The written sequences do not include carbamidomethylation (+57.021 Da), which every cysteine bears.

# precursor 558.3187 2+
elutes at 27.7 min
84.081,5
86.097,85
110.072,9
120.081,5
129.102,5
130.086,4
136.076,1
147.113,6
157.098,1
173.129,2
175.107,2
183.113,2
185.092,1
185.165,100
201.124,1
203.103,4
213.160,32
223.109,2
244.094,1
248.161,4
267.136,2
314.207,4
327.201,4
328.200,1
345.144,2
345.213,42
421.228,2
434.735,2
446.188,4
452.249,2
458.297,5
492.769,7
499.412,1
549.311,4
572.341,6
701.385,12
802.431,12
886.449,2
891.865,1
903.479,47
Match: IVTTENLPTK
Reliability: 99%
Modified residues: none
Calculated monoisotopic mass: 1114.6234 Da
Precursor error: -0.5 ppm
Cleavages seen: 8 of 9
Precursor neutral mass: 1114.623 Da
Residues the ladder does not order: I1-V2
Fragment assignments: immonium K-NH3 (84.081), immonium L/I (86.097), y1-H2O (129.102), y1-NH3 (130.086), y1 (147.113), int. VT-CO (173.129), int. TT-CO (175.107), int. VT-H2O (183.113), int. TT-H2O (185.092), a2 (185.165), int. VT (201.124), int. TT (203.103), b2 (213.160), int. EN (244.094), y2 (248.161), b3 (314.207), y3-H2O (327.201), y3 (345.213), int. TTEN (446.188), y4 (458.297), y9-H2O²⁺ (492.769), precursor-H2O²⁺ (549.311), y5 (572.341), y6 (701.385), y7 (802.431), y8-NH3 (886.449), y8 (903.479)

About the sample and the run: The study profiles the whole proteomes of 7 Helicobacter pylori strains by LC-MS/MS. It searches the data against a non-redundant tryptic peptide database built from 52 sequenced H. pylori genomes, so that strains without a sequenced genome can also be analysed. Strains are clustered by proteome profile and compared with genome-based clustering, and phosphorylation sites are identified. Sample conditions: organism: Helicobacter pylori. The protease used was trypsin.